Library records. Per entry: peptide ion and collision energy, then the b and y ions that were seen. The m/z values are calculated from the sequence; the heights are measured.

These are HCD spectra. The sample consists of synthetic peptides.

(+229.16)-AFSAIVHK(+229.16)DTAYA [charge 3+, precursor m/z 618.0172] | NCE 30
'253.118' '23' (y2)
'478.282' '55' (b7^2+)
'517.777' '49' (y7^2+)
'567.311' '38' (y8^2+)
'606.345' '85' (b4)
'719.429' '100' (b5)
'800.467' '30' (b11^2+)
'818.497' '68' (b6)
'897.488' '36' (y6)
'1034.547' '51' (y7)

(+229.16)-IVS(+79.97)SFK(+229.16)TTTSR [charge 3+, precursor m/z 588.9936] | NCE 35
'175.119' '65' (y1)
'262.151' '9' (y2)
'343.254' '100' (b1)
'363.199' '7' (y3)
'442.323' '18' (b2)
'461.780' '18' (y6^2+)
'464.246' '9' (y4)
'535.314' '16' (y7^2+)
'565.294' '19' (y5)
'578.830' '70' (y8^2+)
'600.843' '10' (b6^2+)

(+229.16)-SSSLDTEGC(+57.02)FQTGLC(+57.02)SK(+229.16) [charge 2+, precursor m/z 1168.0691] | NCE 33
'317.202' '18' (b1)
'376.276' '30' (y1)
'404.234' '11' (b2)
'463.308' '32' (y2)
'491.266' '25' (b3)
'604.350' '21' (b4)
'623.338' '36' (y3)
'719.377' '100' (b5)
'736.422' '14' (y4)
'793.444' '44' (y5)
'820.425' '19' (b6)
'894.492' '35' (y6)
'949.468' '41' (b7)
'1006.489' '10' (b8)
'1022.550' '15' (y7)
'1166.520' '12' (b9)
'1169.619' '13' (y8)
'1313.588' '4' (b10)
'1329.649' '6' (y9)
'1386.671' '24' (y10)
'1441.647' '10' (b11)
'1515.713' '7' (y11)
'1542.694' '4' (b12)
'1616.761' '24' (y12)

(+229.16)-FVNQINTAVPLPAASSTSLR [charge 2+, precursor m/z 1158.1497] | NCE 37
'175.119' '24' (y1)
'288.203' '5' (y2)
'375.235' '5' (y3)
'377.239' '89' (b1)
'476.307' '54' (b2)
'550.309' '3' (y11^2+)
'563.315' '7' (y5)
'590.350' '52' (b3)
'650.347' '9' (y6)
'718.409' '84' (b4)
'721.384' '8' (y7)
'792.421' '3' (y8)
'831.493' '39' (b5)
'889.474' '37' (y9)
'945.536' '24' (b6)
'1002.558' '10' (y10)
'1046.583' '23' (b7)
'1099.611' '100' (y11)
'1117.620' '31' (b8)
'1198.679' '18' (y12)
'1216.689' '28' (b9)
'1269.716' '15' (y13)
'1370.764' '11' (y14)
'1426.826' '2' (b11)
'1484.807' '16' (y15)
'1597.891' '7' (y16)
'1840.017' '3' (b16)

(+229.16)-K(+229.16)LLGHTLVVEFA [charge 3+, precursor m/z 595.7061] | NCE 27
'237.123' '48' (y2)
'366.166' '6' (y3)
'435.812' '1' (b4^2+)
'465.234' '2' (y4)
'504.342' '9' (b5^2+)
'554.866' '20' (b6^2+)
'611.408' '58' (b7^2+)
'660.942' '93' (b8^2+)
'710.476' '48' (b9^2+)
'774.997' '100' (b10^2+)

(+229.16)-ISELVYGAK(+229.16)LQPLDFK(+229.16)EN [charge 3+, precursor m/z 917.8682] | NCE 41
'133.061' '1' (y1)
'343.254' '88' (b1)
'430.286' '37' (b2)
'546.300' '1' (y7^2+)
'559.329' '100' (b3)
'619.361' '16' (y3)
'672.413' '81' (b4)
'710.434' '52' (b9^2+)
'766.430' '46' (y4)
'766.976' '20' (b10^2+)
'771.481' '58' (b5)
'831.006' '28' (b11^2+)
'845.501' '2' (y10^2+)
'879.532' '2' (b12^2+)
'881.019' '1' (y11^2+)
'881.457' '12' (y5)
'909.530' '4' (y12^2+)
'934.545' '18' (b6)
'936.074' '2' (b13^2+)
'991.062' '4' (y13^2+)
'991.566' '19' (b7)
'993.587' '12' (b14^2+)
'1040.596' '2' (y14^2+)
'1062.603' '11' (b8)
'1091.593' '33' (y7)
'1097.138' '1' (y15^2+)
'1205.175' '2' (y17^2+)
'1219.652' '2' (y8)
'1332.736' '1' (y9)

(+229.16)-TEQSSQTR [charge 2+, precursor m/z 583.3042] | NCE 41
'175.119' '100' (y1)
'276.167' '6' (y2)
'331.218' '30' (b1)
'460.260' '70' (b2)
'491.257' '9' (y4)
'578.289' '19' (y5)
'588.319' '59' (b3)
'675.351' '58' (b4)
'706.348' '47' (y6)
'762.383' '49' (b5)
'835.390' '29' (y7)
'890.442' '33' (b6)

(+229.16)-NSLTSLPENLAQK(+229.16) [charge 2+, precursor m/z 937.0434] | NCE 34
'344.213' '14' (b1)
'376.276' '27' (y1)
'431.245' '21' (b2)
'504.334' '23' (y2)
'544.329' '24' (b3)
'575.371' '21' (y3)
'645.377' '25' (b4)
'688.456' '7' (y4)
'732.409' '43' (b5)
'802.498' '12' (y5)
'845.493' '75' (b6)
'931.541' '3' (y6)
'1028.594' '100' (y7)
'1071.588' '7' (b8)
'1141.678' '12' (y8)
'1185.631' '8' (b9)
'1228.710' '17' (y9)
'1298.715' '9' (b10)
'1329.758' '16' (y10)
'1369.752' '7' (b11)
'1442.842' '5' (y11)
'1497.811' '4' (b12)
'1529.874' '3' (y12)

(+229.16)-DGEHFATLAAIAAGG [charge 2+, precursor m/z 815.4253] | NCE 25
'275.135' '2' (y4)
'388.219' '1' (y5)
'494.240' '7' (b7^2+)
'550.782' '10' (b8^2+)
'586.301' '45' (b9^2+)
'621.819' '100' (b10^2+)
'668.320' '2' (b4)
'678.361' '35' (b11^2+)
'713.880' '35' (b12^2+)
'749.399' '9' (b13^2+)
'777.909' '4' (b14^2+)
'886.426' '2' (b6)
'987.473' '1' (b7)
'1100.557' '2' (b8)
'1171.594' '2' (b9)
'1242.632' '3' (b10)
'1355.716' '1' (b11)

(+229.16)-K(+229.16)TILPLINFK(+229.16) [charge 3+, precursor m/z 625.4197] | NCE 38
'294.218' '4' (b1^2+)
'344.742' '24' (b2^2+)
'376.276' '25' (y1)
'401.284' '75' (b3^2+)
'457.826' '100' (b4^2+)
'480.808' '8' (y6^2+)
'506.352' '24' (b5^2+)
'523.344' '24' (y2)
'537.350' '1' (y7^2+)
'562.894' '51' (b6^2+)
'587.428' '4' (b1)
'619.436' '14' (b7^2+)
'637.387' '52' (y3)
'676.458' '8' (b8^2+)
'688.476' '7' (b2)
'749.992' '2' (b9^2+)
'750.471' '30' (y4)
'801.560' '13' (b3)
'863.555' '9' (y5)
'914.644' '19' (b4)
'960.608' '35' (y6)
'1073.692' '5' (y7)
'1124.781' '5' (b6)
'1237.865' '2' (b7)
'1287.824' '1' (y9)

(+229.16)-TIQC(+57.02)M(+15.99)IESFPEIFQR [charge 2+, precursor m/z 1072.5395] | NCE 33
'175.119' '57' (y1)
'303.178' '14' (y2)
'331.218' '100' (b1)
'444.302' '86' (b2)
'450.246' '29' (y3)
'563.330' '57' (y4)
'572.361' '86' (b3)
'732.391' '43' (b4)
'789.425' '86' (y6)
'879.427' '14' (b5)
'936.494' '29' (y7)
'1023.526' '71' (y8)
'1121.553' '14' (b7)
'1152.568' '29' (y9)
'1265.652' '14' (y10)

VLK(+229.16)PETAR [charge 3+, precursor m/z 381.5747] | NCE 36
'175.119' '100' (y1)
'213.160' '18' (b2)
'246.156' '12' (y2)
'287.153' '32' (y5^2+)
'347.204' '53' (y3)
'465.782' '51' (y6^2+)
'476.246' '61' (y4)
'522.324' '10' (y7^2+)
'570.418' '11' (b3)
'573.299' '98' (y5)

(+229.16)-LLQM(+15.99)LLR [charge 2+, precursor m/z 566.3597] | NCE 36
'175.119' '100' (y1)
'288.203' '7' (y2)
'343.254' '35' (b1)
'401.287' '9' (y3)
'456.338' '27' (b2)
'584.397' '41' (b3)
'676.381' '2' (y5)
'731.432' '20' (b4)
'789.465' '7' (y6)
'844.516' '15' (b5)
'957.600' '6' (b6)